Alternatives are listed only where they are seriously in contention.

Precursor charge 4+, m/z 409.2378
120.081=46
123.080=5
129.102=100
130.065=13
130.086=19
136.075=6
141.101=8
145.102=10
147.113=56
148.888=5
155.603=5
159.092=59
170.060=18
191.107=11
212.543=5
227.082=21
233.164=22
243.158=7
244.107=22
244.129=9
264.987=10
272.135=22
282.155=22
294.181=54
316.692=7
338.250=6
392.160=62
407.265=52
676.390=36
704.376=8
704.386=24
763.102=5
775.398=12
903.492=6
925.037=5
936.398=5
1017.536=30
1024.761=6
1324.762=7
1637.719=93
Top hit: (+57.02)-VKDLFDKNPLLFK
Match probability: 0.30
Other candidates: VKDLFD(+57.02)KNPLLFK, probability 0.20; VKD(+57.02)LFDKNPLLFK, probability 0.20; VK(+57.02)DLFDKNPLLFK, probability 0.05
Observed mass: 1632.922 Da
Assigned peaks (best match):
120.081=46 immonium F
123.080=5 unknown
129.102=100 a1
130.065=13 unknown
130.086=19 y1-NH3
136.075=6 unknown
141.101=8 unknown
145.102=10 unknown
147.113=56 y1
148.888=5 unknown
155.603=5 unknown
159.092=59 unknown
170.060=18 unknown
191.107=11 unknown
212.543=5 unknown
227.082=21 unknown
233.164=22 unknown
243.158=7 unknown
244.107=22 unknown
244.129=9 internal KD
264.987=10 unknown
272.135=22 unknown
282.155=22 unknown
294.181=54 y2
316.692=7 unknown
338.250=6 unknown
392.160=62 unknown
407.265=52 y3
676.390=36 unknown
704.376=8 unknown
704.386=24 unknown
763.102=5 unknown
775.398=12 b6
903.492=6 b7
925.037=5 unknown
936.398=5 unknown
1017.536=30 b8
1024.761=6 unknown
1324.762=7 unknown
1637.719=93 unknown

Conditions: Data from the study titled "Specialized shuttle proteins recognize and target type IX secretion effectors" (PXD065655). Organism: Flavobacterium johnsoniae. Experimental condition: strain: CJ1827 (streptomycin-resistant derivative of ATCC 17061); material: cell lysate; medium: Casitone Yeast Extract (CYE); extract: anti-GFP co-immunoprecipitation after DSSO cross-linking. Proteins were subjected to digestion with trypsin. What were the spectra measured on? Q Exactive Plus. Fragment m/z values are singly charged equivalents where a charge could be assigned, and as recorded otherwise.